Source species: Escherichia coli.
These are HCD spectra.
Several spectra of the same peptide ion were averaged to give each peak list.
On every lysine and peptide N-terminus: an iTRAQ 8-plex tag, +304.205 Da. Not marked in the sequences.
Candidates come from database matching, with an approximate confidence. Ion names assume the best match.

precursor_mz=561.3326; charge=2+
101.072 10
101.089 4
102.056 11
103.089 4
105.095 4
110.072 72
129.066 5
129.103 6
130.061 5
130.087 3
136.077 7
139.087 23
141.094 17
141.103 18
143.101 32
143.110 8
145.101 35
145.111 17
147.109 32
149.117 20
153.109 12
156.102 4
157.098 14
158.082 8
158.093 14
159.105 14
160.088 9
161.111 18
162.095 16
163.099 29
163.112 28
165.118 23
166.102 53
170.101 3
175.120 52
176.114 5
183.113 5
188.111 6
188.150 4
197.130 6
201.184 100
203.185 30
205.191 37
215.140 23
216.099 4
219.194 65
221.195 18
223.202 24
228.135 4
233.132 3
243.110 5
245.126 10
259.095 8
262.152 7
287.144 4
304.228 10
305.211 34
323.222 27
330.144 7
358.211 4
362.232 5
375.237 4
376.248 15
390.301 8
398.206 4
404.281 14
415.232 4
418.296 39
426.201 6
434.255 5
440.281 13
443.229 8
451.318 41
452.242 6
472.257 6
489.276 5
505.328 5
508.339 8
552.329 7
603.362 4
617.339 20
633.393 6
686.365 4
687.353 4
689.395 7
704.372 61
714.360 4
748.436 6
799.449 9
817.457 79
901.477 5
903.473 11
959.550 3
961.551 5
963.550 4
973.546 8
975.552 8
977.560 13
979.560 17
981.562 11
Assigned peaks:
y1-NH3: 158.093
y1: 175.120
y2-NH3: 245.126
y2: 262.152
intact tag: 305.211
y3-NH3: 358.211
y3: 375.237
a1: 390.301
b1: 418.296
y4-NH3: 472.257
y4: 489.276
b2: 505.328
precursor-H2O^2: 552.329
y6: 617.339
b4: 633.393
y7-H2O: 686.365
y7: 704.372
Likeliest peptide: ISGANLSR 0.99
Mods: only the fixed ones
Bonds covered: 6 of 7